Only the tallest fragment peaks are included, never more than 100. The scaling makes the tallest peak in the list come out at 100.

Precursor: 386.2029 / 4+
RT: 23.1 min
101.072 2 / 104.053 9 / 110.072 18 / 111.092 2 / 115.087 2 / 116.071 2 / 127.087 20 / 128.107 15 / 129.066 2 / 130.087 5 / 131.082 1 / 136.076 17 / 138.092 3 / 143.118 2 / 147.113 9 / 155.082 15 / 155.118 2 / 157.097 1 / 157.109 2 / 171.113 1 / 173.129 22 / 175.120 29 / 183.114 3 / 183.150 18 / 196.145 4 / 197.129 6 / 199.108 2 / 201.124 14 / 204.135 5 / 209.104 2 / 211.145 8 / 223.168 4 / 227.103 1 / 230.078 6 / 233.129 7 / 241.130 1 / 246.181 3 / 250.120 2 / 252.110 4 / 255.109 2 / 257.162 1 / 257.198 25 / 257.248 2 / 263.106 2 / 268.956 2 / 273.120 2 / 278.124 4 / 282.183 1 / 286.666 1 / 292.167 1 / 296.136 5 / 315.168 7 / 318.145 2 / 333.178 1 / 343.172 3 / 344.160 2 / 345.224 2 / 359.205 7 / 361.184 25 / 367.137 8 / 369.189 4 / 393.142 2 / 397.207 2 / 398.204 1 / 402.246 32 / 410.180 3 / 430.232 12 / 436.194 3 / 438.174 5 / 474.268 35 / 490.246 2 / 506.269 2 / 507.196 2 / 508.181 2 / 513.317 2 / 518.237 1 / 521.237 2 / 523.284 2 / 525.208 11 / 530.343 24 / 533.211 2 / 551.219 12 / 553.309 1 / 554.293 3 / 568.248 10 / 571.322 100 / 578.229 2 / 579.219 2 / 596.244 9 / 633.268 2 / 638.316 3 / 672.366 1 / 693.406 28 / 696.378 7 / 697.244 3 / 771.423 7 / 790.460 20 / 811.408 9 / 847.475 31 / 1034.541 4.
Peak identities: {"y1": 175.120, "y3": 345.224, "y4": 402.246, "y5": 530.343, "y6": 693.406, "y7": 790.460, "y8": 847.475, "b3": 296.136, "b4": 410.180, "b5": 525.208, "b5(2+)": 263.106, "b6": 596.244, "y1-18": 157.109, "y5-17": 513.317, "y5-17(2+)": 257.162, "b3-18": 278.124, "b5-18": 507.196, "b5-17": 508.181, "b6-18": 578.229, "b6-17": 579.219, "a2": 131.082, "a6": 568.248, "int GPY": 318.145, "int HND": 367.137, "int AHND": 438.174, "imm(H)": 110.072, "imm(Y)": 136.076}
Leading candidate: SAHNDAVGPYKGGIR
P(correct): 99%
Modified residues: none | Chemical formula: C66H104N22O21 | Theoretical neutral mass: 1540.7746 Da | Error: +5.1 ppm | Intensity explained: 35% | Bonds covered: 11 of 14 | Order taken from the database: S1-H3, G13-I14
Probable second peptide in the scan: VTPLADR [z=2] - b2 201.124, y3 361.184, y4 474.268, y5 571.322, y6 672.366

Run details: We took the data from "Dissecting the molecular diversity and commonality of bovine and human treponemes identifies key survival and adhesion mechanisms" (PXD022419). Recorded for this sample: material: cell pellet. Digestion enzyme: trypsin. Recorded on Q Exactive.